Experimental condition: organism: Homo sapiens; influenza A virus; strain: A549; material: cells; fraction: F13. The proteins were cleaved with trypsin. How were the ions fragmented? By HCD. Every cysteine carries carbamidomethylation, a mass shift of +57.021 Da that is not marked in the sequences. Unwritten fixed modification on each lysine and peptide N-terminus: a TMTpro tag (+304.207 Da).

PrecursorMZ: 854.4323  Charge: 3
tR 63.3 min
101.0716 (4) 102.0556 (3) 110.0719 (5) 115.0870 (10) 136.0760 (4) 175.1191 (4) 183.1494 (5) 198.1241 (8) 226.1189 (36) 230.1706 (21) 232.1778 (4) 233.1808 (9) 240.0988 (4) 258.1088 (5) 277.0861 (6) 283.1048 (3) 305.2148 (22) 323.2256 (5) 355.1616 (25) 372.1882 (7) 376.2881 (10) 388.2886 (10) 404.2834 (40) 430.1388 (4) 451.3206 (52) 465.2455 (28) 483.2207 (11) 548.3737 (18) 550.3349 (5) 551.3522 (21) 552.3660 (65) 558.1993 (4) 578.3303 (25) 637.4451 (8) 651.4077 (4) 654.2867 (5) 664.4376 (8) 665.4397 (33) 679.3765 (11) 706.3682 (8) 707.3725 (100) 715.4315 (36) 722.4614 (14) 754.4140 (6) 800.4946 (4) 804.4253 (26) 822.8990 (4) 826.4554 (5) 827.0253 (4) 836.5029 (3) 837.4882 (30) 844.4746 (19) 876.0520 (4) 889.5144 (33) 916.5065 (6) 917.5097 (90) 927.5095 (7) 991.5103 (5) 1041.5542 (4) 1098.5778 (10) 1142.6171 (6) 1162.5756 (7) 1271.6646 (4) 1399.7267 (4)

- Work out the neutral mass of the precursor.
  In daltons, 2560.275, from (m/z − 1.00728) × 3.

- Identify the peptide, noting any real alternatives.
  - CLEPLPQEQGNM[Oxidation]EYTK	firm, 99%

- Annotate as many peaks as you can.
  b3 (707.3725), b5 (917.5097), y2 (552.3660), y1 (451.3206), PQ internal (226.1189), y3 (715.4315), a5 (889.5144), b1 (465.2455), b4 (804.4253), PQE internal (355.1616), b2 (578.3303), cleaved tag (305.2148), y4 (844.4746), PQEQ internal (483.2207), a3 (679.3765), y7-64 (1098.5778), PQ-28 internal (198.1241), y5-64 (927.5095), y7 (1162.5756), M[Oxidation]E internal (277.0861), b7 (1142.6171), QE internal (258.1088), a2 (550.3349), y5 (991.5103), PQEQGN internal (654.2867), b8 (1271.6646), b9 (1399.7267), Imm-Y (136.0760), y6-64 (1041.5542), Imm-Q (101.0716), QE-18 internal (240.0988), y11^2 (822.8990), Imm-E (102.0556)